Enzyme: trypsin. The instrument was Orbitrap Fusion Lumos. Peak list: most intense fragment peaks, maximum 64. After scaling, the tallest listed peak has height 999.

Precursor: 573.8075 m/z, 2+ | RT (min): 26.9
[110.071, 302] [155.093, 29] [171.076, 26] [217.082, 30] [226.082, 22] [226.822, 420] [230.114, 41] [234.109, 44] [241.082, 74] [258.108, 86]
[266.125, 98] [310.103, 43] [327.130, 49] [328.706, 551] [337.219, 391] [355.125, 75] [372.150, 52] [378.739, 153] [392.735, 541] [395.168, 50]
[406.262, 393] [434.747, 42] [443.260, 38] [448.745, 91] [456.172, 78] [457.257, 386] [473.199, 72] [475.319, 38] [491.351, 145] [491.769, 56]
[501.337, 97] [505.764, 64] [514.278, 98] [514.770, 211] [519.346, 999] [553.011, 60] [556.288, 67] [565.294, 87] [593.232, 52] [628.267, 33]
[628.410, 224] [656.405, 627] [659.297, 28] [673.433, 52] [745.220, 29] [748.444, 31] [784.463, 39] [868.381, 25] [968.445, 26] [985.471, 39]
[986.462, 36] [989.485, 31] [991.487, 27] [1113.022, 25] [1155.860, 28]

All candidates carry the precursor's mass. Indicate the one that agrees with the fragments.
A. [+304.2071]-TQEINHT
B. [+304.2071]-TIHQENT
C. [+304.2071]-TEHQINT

Candidate B: [+304.2071]-TIHQENT. The b and y ions that match come to 2 for A, 9 for B and 4 for C.

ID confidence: 0.95
Interpreted peaks: 234.109 = y2+ | 628.267 = y5+ | 406.262 = b1+ | 519.346 = b2+ | 656.405 = b3+ | 784.463 = b4+ | 392.735 = b4++ | 457.257 = b5++ | 514.278 = b6++ | 217.082 = y2-NH3+ | 473.199 = y4-H2O+ | 501.337 = b2-H2O+ | 448.745 = b5-NH3++ | 505.764 = b6-NH3++ | 491.351 = a2+ | 628.410 = a3+ | 565.294 = precursor-NH3++ | 230.114 = QE-CO internal | 258.108 = QE internal | 266.125 = HQ internal | 372.150 = QEN internal | 395.168 = HQE internal | 110.071 = immonium H